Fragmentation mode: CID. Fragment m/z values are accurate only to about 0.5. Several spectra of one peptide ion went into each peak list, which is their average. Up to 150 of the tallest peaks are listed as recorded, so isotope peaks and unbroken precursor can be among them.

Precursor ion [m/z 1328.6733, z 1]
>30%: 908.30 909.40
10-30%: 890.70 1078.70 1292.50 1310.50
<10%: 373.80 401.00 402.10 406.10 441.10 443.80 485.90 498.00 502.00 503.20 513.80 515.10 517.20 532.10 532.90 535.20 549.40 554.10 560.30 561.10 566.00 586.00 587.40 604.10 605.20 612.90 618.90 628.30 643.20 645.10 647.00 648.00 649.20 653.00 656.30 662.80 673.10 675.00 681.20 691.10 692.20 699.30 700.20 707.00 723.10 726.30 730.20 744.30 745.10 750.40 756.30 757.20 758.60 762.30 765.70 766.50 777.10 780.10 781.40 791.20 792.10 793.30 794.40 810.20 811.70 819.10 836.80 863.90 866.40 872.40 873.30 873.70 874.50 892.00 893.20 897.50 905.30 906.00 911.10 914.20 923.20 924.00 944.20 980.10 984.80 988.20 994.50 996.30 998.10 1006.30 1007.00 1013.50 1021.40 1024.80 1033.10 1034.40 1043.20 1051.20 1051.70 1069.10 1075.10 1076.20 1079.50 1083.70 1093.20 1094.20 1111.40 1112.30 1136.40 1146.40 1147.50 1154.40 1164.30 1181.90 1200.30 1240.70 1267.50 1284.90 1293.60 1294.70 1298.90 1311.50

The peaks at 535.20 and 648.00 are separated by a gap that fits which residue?
The gap amounts to 112.80; the matching residue is leucine or isoleucine (L/I) at residue mass 113.08.

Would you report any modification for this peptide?
No.

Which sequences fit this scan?
SYGIPYIETSAK
ID confidence: secure, 99%

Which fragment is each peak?
535.20: y5
648.00: y6
908.30: y8
909.40: y8 isotope
1078.70: y10
1079.50: y10 isotope
1310.50: precursor-H2O

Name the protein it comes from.
GTPase HRas (HRAS, P01112), residues 136 to 147.

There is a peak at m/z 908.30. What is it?
That's y8 at m/z 908.30, in other words the last 8 residues (PYIETSAK), charge 1+.

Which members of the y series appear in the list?
y5, y6, y8 and y10.